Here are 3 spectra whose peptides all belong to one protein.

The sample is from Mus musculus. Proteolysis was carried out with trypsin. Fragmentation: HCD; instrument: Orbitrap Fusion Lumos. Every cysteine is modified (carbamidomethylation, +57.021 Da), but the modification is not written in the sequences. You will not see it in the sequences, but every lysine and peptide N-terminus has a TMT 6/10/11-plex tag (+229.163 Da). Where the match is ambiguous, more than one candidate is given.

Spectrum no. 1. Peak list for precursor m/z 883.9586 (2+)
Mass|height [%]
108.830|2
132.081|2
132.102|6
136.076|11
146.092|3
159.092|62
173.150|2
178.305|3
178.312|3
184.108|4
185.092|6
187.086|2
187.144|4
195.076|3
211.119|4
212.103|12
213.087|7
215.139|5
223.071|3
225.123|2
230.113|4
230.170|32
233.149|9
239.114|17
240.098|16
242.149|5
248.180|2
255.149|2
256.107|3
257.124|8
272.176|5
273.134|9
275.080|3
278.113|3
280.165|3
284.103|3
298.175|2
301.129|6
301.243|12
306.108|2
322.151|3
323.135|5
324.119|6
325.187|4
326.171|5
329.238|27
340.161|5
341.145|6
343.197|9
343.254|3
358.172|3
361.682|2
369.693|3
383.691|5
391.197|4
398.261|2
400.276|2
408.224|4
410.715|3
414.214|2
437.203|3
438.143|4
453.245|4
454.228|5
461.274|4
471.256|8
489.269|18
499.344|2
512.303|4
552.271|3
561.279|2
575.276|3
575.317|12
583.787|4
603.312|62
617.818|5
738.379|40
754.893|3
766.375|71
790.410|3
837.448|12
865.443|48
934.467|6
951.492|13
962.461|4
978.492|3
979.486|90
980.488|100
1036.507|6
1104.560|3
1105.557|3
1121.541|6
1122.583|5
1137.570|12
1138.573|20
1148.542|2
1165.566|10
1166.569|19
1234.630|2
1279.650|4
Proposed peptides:
- VCNYVNWIQQTI	confident
Labelled peaks: 980.488: b6 13C, 979.486: b6, 766.375: b4, 603.312: b3, 159.092: immonium W, 865.443: b5, 738.379: a4, 230.170: tag ion, 329.238: b1, 489.269: b2, 951.492: a6, 575.317: a3, 301.243: a1, 837.448: a5, 1137.570: a7, 212.103: int(QT-H2O), 136.076: immonium Y, 1165.566: b7, 233.149: y2, 343.197: y3-H2O, 273.134: int(NW-CO), 257.124: int(QQ), 471.256: b2-H2O, 301.129: int(NW), 132.102: y1, 340.161: int(QQT-H2O), 215.139: y2-H2O, 242.149: int(IQ), 230.113: int(QT), 962.461: b6-NH3, 461.274: a2, 438.143: int(CNY), 275.080: int(CN), 358.172: int(QQT), 278.113: int(NY), 414.214: int(NWI), 1148.542: b7-NH3

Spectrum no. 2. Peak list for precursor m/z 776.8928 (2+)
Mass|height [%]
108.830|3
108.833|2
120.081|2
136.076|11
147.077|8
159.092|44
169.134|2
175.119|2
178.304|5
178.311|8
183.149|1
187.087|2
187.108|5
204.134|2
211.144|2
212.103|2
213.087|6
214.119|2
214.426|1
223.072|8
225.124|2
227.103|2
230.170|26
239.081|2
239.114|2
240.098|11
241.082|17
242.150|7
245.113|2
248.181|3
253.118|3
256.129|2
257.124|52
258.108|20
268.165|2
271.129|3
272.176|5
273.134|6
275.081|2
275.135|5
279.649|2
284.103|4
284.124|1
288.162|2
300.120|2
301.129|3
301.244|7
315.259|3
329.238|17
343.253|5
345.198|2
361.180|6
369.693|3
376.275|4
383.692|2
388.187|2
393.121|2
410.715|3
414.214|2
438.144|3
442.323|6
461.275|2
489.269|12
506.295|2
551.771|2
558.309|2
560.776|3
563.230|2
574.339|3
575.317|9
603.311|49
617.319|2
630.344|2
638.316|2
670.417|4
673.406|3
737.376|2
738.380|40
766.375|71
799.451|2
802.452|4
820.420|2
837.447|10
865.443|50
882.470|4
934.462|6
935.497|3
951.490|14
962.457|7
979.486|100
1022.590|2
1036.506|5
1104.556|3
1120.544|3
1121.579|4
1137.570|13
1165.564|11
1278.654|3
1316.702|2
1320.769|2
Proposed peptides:
- VCNYVNWIQQ	confident
Labelled peaks: 979.486: b6, 766.375: b4, 257.124: y2-H2O, 865.443: b5, 603.311: b3, 159.092: immonium W, 738.380: a4, 230.170: tag ion, 258.108: y2-NH3, 329.238: b1, 951.490: a6, 1137.570: a7, 489.269: b2, 136.076: immonium Y, 1165.564: b7, 837.447: a5, 575.317: a3, 147.077: y1, 962.457: b6-NH3, 301.244: a1, 242.150: int(IQ), 273.134: int(NW-CO), 275.135: y2, 301.129: int(NW), 438.144: int(CNY), 1278.654: b8, 461.275: a2, 414.214: int(NWI), 275.081: int(CN), 214.119: int(VN)

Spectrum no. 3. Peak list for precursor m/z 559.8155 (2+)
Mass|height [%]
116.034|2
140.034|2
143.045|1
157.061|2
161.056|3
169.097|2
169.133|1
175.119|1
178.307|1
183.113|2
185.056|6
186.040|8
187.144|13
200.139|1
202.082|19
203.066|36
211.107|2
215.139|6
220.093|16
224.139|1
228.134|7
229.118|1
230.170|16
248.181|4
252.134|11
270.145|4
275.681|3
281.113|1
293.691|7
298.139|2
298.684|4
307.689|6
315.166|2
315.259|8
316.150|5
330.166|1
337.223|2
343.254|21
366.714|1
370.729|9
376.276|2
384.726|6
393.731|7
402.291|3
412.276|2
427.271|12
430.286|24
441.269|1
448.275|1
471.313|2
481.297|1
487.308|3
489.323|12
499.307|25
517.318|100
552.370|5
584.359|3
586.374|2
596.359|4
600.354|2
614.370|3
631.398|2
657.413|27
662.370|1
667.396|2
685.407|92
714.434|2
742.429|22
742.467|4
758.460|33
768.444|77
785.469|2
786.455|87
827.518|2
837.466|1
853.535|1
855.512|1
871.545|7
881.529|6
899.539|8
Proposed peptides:
- LSSPATLNS	confident
Labelled peaks: 517.318: b3, 685.407: b5, 786.455: b6, 768.444: b6-H2O, 203.066: y2-NH3, 758.460: a6, 657.413: a5, 499.307: b3-H2O, 430.286: b2, 343.254: b1, 202.082: y2-H2O, 230.170: tag ion, 220.093: y2, 187.144: int(TL-CO), 489.323: a3, 252.134: int(PAT-H2O), 315.259: a1, 899.539: b7, 871.545: a7, 228.134: int(LN), 881.529: b7-H2O, 215.139: int(TL), 316.150: y3-NH3, 270.145: int(PAT), 596.359: b4-H2O, 614.370: b4, 402.291: a2, 412.276: b2-H2O, 315.166: y3-H2O, 586.374: a4, 169.097: int(PA), 667.396: b5-H2O, 200.139: int(LN-CO)

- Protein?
  Trypsin (P00761, Sus scrofa).

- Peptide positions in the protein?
  LSSPATLNS (98-106), VCNYVNWIQQ (217-226), VCNYVNWIQQTI (217-228).

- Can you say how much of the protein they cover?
  21 out of 231 residues (9%).